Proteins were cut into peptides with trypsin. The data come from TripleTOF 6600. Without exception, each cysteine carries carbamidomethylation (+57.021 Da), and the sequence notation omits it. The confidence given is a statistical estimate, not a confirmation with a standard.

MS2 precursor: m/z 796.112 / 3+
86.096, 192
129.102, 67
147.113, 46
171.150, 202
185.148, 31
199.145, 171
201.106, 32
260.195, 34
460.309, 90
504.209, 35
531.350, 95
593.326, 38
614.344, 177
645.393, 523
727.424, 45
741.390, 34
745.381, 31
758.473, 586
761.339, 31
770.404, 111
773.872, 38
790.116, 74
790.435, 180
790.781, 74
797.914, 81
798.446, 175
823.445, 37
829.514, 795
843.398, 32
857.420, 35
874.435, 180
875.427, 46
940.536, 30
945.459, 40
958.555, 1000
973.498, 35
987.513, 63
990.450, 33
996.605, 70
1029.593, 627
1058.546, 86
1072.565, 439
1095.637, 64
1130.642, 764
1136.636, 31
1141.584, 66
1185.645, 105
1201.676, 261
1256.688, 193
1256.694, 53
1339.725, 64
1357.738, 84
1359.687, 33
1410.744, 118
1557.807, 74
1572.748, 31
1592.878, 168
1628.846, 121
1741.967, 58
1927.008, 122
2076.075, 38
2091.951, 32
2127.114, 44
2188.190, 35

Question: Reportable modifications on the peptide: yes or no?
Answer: No modification to report.

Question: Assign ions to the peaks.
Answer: y1 +K 147.113, y2 +L 260.195, y4 +SL 460.309, y5 +A 531.350, y6 +N 645.393, y7 +L 758.473, y8 +A 829.514, y9 +E 958.555, y10 +A 1029.593, y11 +T 1130.642, y12 +A 1201.676, y21 2188.190, b2 +VV 199.145, b10 1072.565, b11 +L 1185.645, b11^2 593.326, b12 +A 1256.688, b13 +T 1357.738, b15 +AE 1557.807, b16 +A 1628.846, b19 +LNA 1927.008, b21 +SL 2127.114, y1-H2O 129.102, y9-H2O 940.536, b13-H2O 1339.725, b14-H2O 1410.744, b15-H2O^2 770.404, a2 171.150, precursor-H2O^3 790.116, precursor-NH3^3 790.435, int. PFGSD 504.209, Imm-L/I 86.096

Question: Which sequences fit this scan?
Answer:
#1 VVIEKPFGSDLATAEALNASLLK [99%]

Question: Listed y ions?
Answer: y1, y2, y4, y5, y6, y7, y8, y9, y10, y11, y12 and y21.